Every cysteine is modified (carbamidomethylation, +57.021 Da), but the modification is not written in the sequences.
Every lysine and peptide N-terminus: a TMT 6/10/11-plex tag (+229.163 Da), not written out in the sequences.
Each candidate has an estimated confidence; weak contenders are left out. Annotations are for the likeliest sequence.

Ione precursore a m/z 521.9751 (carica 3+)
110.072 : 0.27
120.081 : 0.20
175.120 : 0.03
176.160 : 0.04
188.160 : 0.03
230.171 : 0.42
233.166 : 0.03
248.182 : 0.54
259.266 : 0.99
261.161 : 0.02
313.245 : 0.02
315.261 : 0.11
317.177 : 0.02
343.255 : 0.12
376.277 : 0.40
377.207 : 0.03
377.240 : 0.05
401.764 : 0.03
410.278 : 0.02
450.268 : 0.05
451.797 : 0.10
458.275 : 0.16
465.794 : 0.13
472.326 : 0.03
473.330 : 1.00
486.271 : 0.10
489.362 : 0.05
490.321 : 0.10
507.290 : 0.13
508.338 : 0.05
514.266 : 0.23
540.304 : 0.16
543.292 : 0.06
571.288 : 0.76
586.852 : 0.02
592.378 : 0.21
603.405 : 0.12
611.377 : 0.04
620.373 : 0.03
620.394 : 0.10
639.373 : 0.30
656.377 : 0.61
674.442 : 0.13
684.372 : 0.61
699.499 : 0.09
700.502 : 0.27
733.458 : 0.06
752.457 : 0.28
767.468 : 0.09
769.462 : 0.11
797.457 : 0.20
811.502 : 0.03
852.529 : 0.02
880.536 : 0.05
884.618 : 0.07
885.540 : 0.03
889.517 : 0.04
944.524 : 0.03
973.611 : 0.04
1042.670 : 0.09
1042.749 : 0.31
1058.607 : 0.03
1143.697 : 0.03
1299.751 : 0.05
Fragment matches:
immonium H	110.072
immonium F	120.081
intact tag	230.171
y1+	376.277
b1+	377.207
b2-CH4SO+	450.268
y2+	473.330
a2+	486.271
b3-CH4SO+	507.290
b2+	514.266
a3+	543.292
b3+	571.288
b4-CH4SO+	620.373
y3+	620.394
a4+	656.377
b4+	684.372
b5-CH4SO+	733.458
y4+	767.468
a5+	769.462
b5+	797.457
b6+	944.524
Sequence: M(ox)HGIIFFPK
How sure: confident, 99%
Chemical formula: C70[13C]8H120N14[15N]2O15S
Error: -0.9 ppm
Share of listed intensity explained: 52%
Bonds covered: 8 of 8
Source protein: Phenolic acid decarboxylase PadC (padC, O07006)
Protein positions: 81-89
Organism: Bacillus subtilis
Precursor neutral mass: 1562.903 Da

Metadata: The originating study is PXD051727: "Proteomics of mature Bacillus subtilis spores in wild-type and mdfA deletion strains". The biological source of the sample is Bacillus subtilis PY79. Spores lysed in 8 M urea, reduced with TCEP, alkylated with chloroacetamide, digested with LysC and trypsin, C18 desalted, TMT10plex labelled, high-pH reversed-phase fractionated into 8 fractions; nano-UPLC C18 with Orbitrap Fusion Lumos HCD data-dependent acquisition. The sample: strain: PY79; material: mature spores; extract: high pH reversed-phase peptide fraction; fraction: 8. Proteins were digested with trypsin.